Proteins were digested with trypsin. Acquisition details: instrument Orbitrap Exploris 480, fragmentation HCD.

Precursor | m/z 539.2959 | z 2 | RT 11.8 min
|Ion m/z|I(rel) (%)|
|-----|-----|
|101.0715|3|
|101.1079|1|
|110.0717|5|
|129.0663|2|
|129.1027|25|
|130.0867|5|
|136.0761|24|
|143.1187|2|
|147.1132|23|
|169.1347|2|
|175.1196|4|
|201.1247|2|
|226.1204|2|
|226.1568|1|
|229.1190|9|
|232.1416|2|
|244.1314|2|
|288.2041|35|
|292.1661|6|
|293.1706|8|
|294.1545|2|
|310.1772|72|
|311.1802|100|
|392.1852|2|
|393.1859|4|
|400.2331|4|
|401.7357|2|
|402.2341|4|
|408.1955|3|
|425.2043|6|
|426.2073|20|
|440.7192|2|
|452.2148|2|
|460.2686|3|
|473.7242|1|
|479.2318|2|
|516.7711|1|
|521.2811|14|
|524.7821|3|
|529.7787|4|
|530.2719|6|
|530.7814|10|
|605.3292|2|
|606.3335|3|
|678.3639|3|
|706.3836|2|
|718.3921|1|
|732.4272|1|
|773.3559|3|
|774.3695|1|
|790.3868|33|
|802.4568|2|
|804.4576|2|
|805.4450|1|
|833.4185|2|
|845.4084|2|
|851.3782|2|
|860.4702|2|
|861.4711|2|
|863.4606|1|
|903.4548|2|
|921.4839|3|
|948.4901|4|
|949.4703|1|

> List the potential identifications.
RKDAFGDLR - very high, 98%

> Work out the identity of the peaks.
101.1079 K immonium
175.1196 y_1
288.2041 y_2
400.2331 b_3
530.7814 parent-NH3++
678.3639 y_6
773.3559 b_7-NH3
790.3868 b_7
921.4839 y_8

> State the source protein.
Flagellar hook-associated protein 2 (DVU_0863, Q72DR6, Nitratidesulfovibrio vulgaris), residues 48 to 56.

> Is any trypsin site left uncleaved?
Uncut after R1 and K2; total 2.

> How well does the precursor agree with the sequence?
Using the theoretical m/z of 539.2936, one obtains an error of +4.2 ppm.